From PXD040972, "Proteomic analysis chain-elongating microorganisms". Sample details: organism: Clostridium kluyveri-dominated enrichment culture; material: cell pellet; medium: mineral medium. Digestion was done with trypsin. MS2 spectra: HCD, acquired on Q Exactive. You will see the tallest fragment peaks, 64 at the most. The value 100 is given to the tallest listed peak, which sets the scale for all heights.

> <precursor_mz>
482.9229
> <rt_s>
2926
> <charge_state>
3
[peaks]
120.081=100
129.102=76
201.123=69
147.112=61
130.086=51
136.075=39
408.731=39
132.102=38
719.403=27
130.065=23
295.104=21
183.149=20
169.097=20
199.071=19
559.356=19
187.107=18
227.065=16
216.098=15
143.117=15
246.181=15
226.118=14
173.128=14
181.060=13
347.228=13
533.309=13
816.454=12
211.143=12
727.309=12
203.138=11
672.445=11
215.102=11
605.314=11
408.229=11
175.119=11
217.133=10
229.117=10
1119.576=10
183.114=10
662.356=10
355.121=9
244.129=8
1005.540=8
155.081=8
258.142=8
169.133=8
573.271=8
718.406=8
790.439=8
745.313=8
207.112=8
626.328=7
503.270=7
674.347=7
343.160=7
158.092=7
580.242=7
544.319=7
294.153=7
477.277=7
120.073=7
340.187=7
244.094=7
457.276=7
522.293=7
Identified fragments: 147.112: y1 +K, 246.181: y2 +V, 347.228: y3 +T, 533.309: y4 +W, 790.439: y6 +KE, 1005.540: y8 +TN, 503.270: y8++, 1119.576: y9 +N, 674.347: y11++ +DI, 215.102: b2 +VD, 129.102: y1-H2O, 130.086: y1-NH3, 187.107: a2, 343.160: internal DIN
Peptide call: VDINTNKEWTVK (99%)
Calculated monoisotopic mass: 1445.7514 Da | Precursor error: -3.2 ppm | Explained intensity: 28% | Cleavages seen: 9 of 11 | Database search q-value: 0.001 | Observed mass: 1445.747 Da | Order taken from the database: T5-N6, K7-E8